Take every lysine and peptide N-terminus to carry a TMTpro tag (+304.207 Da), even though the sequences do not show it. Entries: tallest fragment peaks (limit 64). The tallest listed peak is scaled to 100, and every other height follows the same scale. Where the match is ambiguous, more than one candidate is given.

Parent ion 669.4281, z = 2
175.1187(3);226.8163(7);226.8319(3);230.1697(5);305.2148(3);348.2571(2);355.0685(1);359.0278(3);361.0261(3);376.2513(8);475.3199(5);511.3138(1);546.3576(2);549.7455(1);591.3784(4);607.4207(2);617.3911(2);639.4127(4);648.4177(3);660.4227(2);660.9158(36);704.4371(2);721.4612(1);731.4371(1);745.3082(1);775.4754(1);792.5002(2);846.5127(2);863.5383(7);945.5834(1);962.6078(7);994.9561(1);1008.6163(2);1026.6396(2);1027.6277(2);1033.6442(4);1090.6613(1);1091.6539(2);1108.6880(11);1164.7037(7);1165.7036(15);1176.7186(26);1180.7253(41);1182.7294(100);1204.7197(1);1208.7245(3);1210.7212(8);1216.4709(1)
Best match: AVAANKR
Certainty: 99%
Mods: only the fixed ones
Precursor error: -1.5 ppm
Backbone bonds with an ion: 6 of 6
Order taken from the database: none
Assigned peaks:
175.1187(3) <y1>;226.8163(7) <?>;226.8319(3) <?>;230.1697(5) <?>;305.2148(3) <intact tag>;348.2571(2) <a1>;355.0685(1) <?>;359.0278(3) <?>;361.0261(3) <?>;376.2513(8) <b1>;475.3199(5) <b2>;511.3138(1) <?>;546.3576(2) <b3>;549.7455(1) <?>;591.3784(4) <?>;607.4207(2) <y2>;617.3911(2) <b4>;639.4127(4) <?>;648.4177(3) <?>;660.4227(2) <prec-H2O++>;660.9158(36) <prec-NH3++>;704.4371(2) <y3-NH3>;721.4612(1) <y3>;731.4371(1) <b5>;745.3082(1) <?>;775.4754(1) <y4-NH3>;792.5002(2) <y4>;846.5127(2) <y5-NH3>;863.5383(7) <y5>;945.5834(1) <y6-NH3>;962.6078(7) <y6>;994.9561(1) <?>;1008.6163(2) <?>;1026.6396(2) <?>;1027.6277(2) <?>;1033.6442(4) <?>;1090.6613(1) <?>;1091.6539(2) <?>;1108.6880(11) <?>;1164.7037(7) <?>;1165.7036(15) <?>;1176.7186(26) <?>;1180.7253(41) <?>;1182.7294(100) <?>;1204.7197(1) <?>;1208.7245(3) <?>;1210.7212(8) <?>;1216.4709(1) <?>

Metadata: Digest: trypsin. Run on Orbitrap Fusion Lumos.